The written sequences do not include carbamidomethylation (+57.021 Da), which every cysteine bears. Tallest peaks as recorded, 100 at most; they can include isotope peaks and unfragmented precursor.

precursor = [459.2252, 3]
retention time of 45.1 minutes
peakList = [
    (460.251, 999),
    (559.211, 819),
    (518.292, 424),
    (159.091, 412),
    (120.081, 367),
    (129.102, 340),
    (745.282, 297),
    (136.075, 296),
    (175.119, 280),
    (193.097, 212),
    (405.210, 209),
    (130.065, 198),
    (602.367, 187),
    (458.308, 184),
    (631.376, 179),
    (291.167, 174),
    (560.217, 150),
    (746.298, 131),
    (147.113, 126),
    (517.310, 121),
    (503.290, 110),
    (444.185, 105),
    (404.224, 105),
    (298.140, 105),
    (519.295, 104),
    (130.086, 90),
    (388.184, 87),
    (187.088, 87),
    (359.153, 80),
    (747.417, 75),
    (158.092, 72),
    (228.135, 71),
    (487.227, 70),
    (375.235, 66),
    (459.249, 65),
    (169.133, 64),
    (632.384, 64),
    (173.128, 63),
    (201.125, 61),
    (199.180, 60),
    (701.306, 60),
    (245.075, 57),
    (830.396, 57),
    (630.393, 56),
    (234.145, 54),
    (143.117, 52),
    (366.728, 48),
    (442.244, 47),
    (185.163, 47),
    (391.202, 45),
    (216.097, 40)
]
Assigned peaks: 147.11 y1, 234.15 y2, 291.17 y3, 405.21 y4, 518.29 y5, 631.38 y6, 444.19 b4, 559.21 b5, 745.28 b6, 129.10 y1-H2O, 130.09 y1-NH3, 388.18 y4-NH3, 228.14 int. LN, 159.09 Imm-W, 519.30 y5 13C, 560.22 b5 13C, 632.38 y6 13C
Candidates, best first:
1. RDGDDWILNGSK, probability 0.99
Modified residues: none
Molecular formula: C58H90N18O21
Mass error: +0.7 ppm
Matched intensity: 45%
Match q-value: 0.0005

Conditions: Protease: trypsin. Measured on Q Exactive HF.